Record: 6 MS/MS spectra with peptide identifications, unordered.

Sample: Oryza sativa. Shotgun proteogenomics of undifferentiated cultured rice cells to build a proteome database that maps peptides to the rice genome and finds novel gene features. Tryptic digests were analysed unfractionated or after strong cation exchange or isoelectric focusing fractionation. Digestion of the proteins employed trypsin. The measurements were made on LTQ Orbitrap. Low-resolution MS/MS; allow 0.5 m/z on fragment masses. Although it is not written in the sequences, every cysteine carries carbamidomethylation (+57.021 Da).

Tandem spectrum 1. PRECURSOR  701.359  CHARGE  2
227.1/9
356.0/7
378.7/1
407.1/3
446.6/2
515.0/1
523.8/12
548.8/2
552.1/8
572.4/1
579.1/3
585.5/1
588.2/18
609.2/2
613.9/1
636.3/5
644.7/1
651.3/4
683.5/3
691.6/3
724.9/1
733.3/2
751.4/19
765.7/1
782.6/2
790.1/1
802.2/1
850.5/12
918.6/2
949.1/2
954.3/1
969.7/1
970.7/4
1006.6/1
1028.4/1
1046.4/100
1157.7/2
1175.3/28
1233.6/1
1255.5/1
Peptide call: IIEPVVDSDGTEK
Probability: 99%
Bonds covered: 5 of 12
Order not fixed by the main ion series: P4-V5, S8-K13
Annotated peaks:
m/z 636.3: y6
m/z 751.4: y7
m/z 850.5: y8
m/z 1046.4: y10
m/z 523.8: y10²⁺
m/z 1175.3: y11
m/z 588.2: y11²⁺
m/z 227.1: b2
m/z 356.0: b3
m/z 552.1: b5
m/z 651.3: b6
m/z 733.3: y7-H2O

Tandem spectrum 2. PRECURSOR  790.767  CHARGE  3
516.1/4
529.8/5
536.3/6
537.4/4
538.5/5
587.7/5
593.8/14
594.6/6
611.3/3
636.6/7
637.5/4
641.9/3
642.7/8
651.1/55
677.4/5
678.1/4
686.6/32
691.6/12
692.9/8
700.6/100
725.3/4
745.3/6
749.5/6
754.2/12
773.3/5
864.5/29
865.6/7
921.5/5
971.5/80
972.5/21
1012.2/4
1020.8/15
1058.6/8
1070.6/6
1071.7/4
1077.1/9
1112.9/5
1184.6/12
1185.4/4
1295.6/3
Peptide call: RAPLVVIDGHQNVPANSEAALAK
Probability: 99%
Bonds covered: 9 of 22
Order not fixed by the main ion series: R1-I7, P14-A20, A22-K23
Annotated peaks:
m/z 971.5: y10
m/z 1070.6: y11
m/z 1184.6: y12
m/z 725.3: y14²⁺
m/z 754.2: y15²⁺
m/z 749.5: b7
m/z 864.5: b8
m/z 921.5: b9
m/z 1058.6: b10
m/z 529.8: b10²⁺
m/z 593.8: b11²⁺
m/z 651.1: b12²⁺
m/z 700.6: b13²⁺
m/z 1020.8: b20²⁺
m/z 1077.1: b21²⁺
m/z 1295.6: y13-NH3
m/z 641.9: b12-H2O²⁺
m/z 691.6: b13-H2O²⁺
m/z 865.6: b8+i
m/z 972.5: y10+i
m/z 1071.7: y11+i

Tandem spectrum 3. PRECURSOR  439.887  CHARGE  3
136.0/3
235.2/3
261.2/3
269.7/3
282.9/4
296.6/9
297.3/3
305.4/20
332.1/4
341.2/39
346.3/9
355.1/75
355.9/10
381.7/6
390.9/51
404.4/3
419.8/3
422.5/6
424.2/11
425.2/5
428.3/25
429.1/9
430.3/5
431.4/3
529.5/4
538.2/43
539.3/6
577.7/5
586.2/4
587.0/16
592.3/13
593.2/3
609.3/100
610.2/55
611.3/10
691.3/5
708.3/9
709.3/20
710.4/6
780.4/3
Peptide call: HHATYVANYNK
Probability: 99%
Bonds covered: 6 of 10
Order not fixed by the main ion series: H1-Y5
Annotated peaks:
m/z 261.2: y2
m/z 424.2: y3
m/z 538.2: y4
m/z 269.7: y4²⁺
m/z 609.3: y5
m/z 305.4: y5²⁺
m/z 708.3: y6
m/z 709.3: b6
m/z 780.4: b7
m/z 390.9: b7²⁺
m/z 586.2: b10²⁺
m/z 381.7: b7-H2O²⁺
m/z 296.6: b5-H2O²⁺ or y5-NH3²⁺
m/z 355.1: b6²⁺ or y6²⁺
m/z 592.3: b5-H2O or y5-NH3
m/z 136.0: imm Y
m/z 539.3: y4+i
m/z 710.4: b6+i

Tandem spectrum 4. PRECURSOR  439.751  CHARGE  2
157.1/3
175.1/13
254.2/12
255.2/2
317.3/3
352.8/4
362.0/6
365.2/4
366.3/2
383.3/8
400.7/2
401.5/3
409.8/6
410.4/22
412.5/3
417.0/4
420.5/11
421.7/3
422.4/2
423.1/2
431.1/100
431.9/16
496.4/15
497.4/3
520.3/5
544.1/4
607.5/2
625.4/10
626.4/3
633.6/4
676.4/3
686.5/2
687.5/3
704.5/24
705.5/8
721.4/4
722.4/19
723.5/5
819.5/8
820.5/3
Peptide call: RPEHLAR
Probability: 99%
Bonds covered: 5 of 6
Order not fixed by the main ion series: L5-A6
Annotated peaks:
m/z 175.1: y1
m/z 496.4: y4
m/z 625.4: y5
m/z 722.4: y6
m/z 254.2: b2
m/z 383.3: b3
m/z 520.3: b4
m/z 704.5: b6
m/z 157.1: y1-H2O
m/z 365.2: b3-H2O
m/z 686.5: b6-H2O
m/z 687.5: b6-NH3
m/z 676.4: a6
m/z 431.1: precursor-H2O²⁺
m/z 497.4: y4+i
m/z 626.4: y5+i
m/z 705.5: b6+i
m/z 723.5: y6+i

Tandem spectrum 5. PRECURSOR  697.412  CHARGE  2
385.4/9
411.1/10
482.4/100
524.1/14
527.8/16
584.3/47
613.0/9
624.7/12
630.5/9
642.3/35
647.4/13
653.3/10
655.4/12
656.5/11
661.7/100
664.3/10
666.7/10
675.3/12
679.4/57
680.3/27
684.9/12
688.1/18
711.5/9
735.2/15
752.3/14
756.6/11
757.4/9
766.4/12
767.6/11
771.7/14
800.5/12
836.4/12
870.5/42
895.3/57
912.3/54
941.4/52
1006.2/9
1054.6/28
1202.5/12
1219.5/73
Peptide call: LIILANNCPPLR
Probability: 99%
Bonds covered: 8 of 11
Order not fixed by the main ion series: P10-L11
Annotated peaks:
m/z 385.4: y3
m/z 482.4: y4
m/z 642.3: y5
m/z 870.5: y7
m/z 941.4: y8
m/z 1054.6: y9
m/z 527.8: y9²⁺
m/z 584.3: y10²⁺
m/z 524.1: b5
m/z 752.3: b7
m/z 912.3: b8
m/z 1219.5: b11
m/z 1202.5: b11-NH3

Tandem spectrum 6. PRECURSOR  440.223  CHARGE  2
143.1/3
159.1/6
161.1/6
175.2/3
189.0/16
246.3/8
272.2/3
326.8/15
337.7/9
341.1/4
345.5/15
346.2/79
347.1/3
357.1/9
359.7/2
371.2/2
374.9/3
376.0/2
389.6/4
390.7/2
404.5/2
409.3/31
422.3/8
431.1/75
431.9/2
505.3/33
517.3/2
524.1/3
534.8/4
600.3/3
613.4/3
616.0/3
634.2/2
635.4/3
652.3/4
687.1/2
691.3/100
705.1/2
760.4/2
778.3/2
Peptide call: TSWCVAR
Probability: 99%
Bonds covered: 6 of 6
Order not fixed by the main ion series: none
Annotated peaks:
m/z 175.2: y1
m/z 246.3: y2
m/z 345.5: y3
m/z 505.3: y4
m/z 691.3: y5
m/z 346.2: y5²⁺
m/z 389.6: y6²⁺
m/z 189.0: b2
m/z 634.2: b5
m/z 705.1: b6
m/z 357.1: b3-H2O
m/z 161.1: a2
m/z 431.1: precursor-H2O²⁺
m/z 159.1: imm W